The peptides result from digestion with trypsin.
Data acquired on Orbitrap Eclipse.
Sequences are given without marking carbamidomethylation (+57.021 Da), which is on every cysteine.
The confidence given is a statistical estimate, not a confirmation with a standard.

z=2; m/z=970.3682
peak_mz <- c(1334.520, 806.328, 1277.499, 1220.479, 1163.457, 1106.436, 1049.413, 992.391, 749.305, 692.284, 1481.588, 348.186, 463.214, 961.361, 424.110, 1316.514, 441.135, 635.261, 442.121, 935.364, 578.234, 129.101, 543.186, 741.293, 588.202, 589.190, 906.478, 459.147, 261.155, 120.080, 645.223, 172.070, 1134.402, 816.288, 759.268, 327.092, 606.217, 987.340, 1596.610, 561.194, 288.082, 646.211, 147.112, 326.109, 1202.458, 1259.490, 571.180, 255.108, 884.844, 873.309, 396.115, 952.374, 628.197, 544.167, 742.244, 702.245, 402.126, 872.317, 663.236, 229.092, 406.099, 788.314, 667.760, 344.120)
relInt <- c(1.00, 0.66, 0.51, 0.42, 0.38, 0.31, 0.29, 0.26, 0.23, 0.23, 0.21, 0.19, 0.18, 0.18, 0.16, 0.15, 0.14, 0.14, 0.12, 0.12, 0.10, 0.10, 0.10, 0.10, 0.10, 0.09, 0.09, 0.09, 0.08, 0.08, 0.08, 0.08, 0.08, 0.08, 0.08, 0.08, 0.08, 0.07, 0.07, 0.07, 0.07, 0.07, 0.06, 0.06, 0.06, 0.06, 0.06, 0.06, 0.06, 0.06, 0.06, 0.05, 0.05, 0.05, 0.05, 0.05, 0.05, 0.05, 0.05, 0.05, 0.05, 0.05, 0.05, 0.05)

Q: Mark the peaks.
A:
ion	m/z
imm F	120.080
y1-H2O	129.101
y1	147.112
b2	172.070
b3	229.092
y2	261.155
internal GDD	288.082
b4-H2O	326.109
b4-NH3	327.092
b4	344.120
y3	348.186
internal NGDD	402.126
b5-H2O	441.135
b5-NH3	442.121
b5	459.147
y4	463.214
y5	578.234
b6-H2O	588.202
b6-NH3	589.190
b6	606.217
y6	635.261
b7-H2O	645.223
b7-NH3	646.211
b7	663.236
y17^2+	667.760
y7	692.284
b8-H2O	702.245
y18^2+	741.293
y8	749.305
b9-H2O	759.268
y9-H2O	788.314
y9	806.328
b10-H2O	816.288
b11-H2O	873.309
y21^2+	884.844
y10	935.364
p-H2O^2+	961.361
b13-H2O	987.340
y11	992.391
y12	1049.413
y13	1106.436
b14	1134.402
y14	1163.457
y15-H2O	1202.458
y15	1220.479
y16-H2O	1259.490
y16	1277.499
y17-H2O	1316.514
y17	1334.520
y18	1481.588
y19	1596.610

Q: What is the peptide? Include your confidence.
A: GNGDDFGGGGGGGEGGGGDDSNK
Assignment confidence: 99%
Other candidates: none